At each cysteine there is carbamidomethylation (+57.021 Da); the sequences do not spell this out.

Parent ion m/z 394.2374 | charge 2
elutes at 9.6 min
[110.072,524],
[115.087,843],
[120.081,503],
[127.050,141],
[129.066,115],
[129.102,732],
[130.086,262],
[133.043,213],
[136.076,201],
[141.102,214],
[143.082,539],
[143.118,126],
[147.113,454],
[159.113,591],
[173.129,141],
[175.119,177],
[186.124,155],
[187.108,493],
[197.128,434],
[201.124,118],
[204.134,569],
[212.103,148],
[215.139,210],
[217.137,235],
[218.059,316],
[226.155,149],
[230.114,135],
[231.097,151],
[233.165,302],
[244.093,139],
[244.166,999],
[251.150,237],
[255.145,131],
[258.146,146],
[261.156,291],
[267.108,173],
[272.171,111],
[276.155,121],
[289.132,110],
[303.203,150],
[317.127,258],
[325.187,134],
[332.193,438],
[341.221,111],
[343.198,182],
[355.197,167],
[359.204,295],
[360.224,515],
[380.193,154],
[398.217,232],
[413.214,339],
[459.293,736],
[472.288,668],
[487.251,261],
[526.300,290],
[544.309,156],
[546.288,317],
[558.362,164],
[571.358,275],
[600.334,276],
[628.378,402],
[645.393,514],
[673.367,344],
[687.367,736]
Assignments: 115.087 -> a2, 459.293 -> y5, 129.102 -> y1-H2O, 204.134 -> y2, 143.082 -> b2, 360.224 -> y4, 645.393 -> y7, 187.108 -> y2-NH3, 147.113 -> y1, 130.086 -> y1-NH3, 343.198 -> y4-NH3, 558.362 -> y6, 186.124 -> y2-H2O, 303.203 -> y3, 212.103 -> b3-H2O, 258.146 -> internal ASV, 230.114 -> b3
Match: AASVVGVGK
Confidence in the match: confident, 99%
Modifications: none; Monoisotopic mass: 786.4600 Da; Mass error: +0.4 ppm; Explained intensity: 34%; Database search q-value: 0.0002; Organism: Saccharomyces cerevisiae; Neutral mass: 786.460 Da; Residues the ladder does not order: none

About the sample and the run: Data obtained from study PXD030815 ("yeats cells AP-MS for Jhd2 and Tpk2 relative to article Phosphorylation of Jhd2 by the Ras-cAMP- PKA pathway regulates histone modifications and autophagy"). The sample was prepared from Saccharomyces cerevisiae. Digestion protease: trypsin. MS2 spectra: HCD, acquired on Q Exactive HF.